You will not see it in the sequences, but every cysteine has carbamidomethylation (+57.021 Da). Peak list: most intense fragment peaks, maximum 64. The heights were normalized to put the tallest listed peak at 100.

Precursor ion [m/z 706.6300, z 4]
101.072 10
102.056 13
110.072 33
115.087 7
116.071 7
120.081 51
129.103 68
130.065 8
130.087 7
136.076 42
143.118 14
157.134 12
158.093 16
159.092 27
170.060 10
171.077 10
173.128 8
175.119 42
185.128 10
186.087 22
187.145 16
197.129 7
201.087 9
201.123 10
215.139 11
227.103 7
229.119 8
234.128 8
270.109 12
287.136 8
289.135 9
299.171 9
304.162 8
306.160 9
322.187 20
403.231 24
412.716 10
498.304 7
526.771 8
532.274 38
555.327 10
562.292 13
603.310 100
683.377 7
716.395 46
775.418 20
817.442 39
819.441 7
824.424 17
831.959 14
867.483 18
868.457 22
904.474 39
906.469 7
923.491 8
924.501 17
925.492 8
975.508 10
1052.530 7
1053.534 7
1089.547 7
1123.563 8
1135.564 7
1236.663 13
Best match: KKGGPSPGDVEAIKNAIANASTLAEVER selected as M+1, very likely
Mods: none | Theoretical neutral mass: 2821.4934 Da | Explained intensity: 69% | Protein match: U2 small nuclear ribonucleoprotein A' (SNRPA1, P09661) | Species: Homo sapiens | Observed mass: 2822.491 Da (M+1 peak)
Marked peaks: 175.119 -> y1, 304.162 -> y2, 403.231 -> y3, 532.274 -> y4, 603.310 -> y5, 716.395 -> y6, 817.442 -> y7, 904.474 -> y8, 975.508 -> y9, 1089.547 -> y10, 129.103 -> b2++, 555.327 -> b6, 824.424 -> b9, 412.716 -> b9++, 923.491 -> b10, 1052.530 -> b11, 526.771 -> b11++, 1123.563 -> b12, 562.292 -> b12++, 1236.663 -> b13, 775.418 -> b16++, 831.959 -> b17++, 867.483 -> b18++, 924.501 -> b19++, 158.093 -> y1-NH3, 287.136 -> y2-NH3, 906.469 -> b10-NH3, 157.134 -> int(AI-CO), 185.128 -> int(AI), 186.087 -> int(NA), 187.145 -> int(TL-CO), 197.129 -> int(TL-H2O), 201.087 -> int(EA), 201.123 -> int(VE-CO), 215.139 -> int(TL), 229.119 -> int(VE), 270.109 -> int(PGD), 299.171 -> int(NAI), 102.056 -> imm. E, 1053.534 -> b11 M+1

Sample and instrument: Sample species: Homo sapiens. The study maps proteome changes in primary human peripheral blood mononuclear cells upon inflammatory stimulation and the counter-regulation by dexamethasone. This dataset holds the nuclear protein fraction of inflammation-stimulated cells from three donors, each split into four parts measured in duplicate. Recorded for this sample: material: peripheral blood mononuclear cells; treatment: inflammatory stimulation; extract: nuclear proteins; method: Q Exactive LC-MS/MS. Proteolysis: trypsin. Precursors were fragmented using HCD.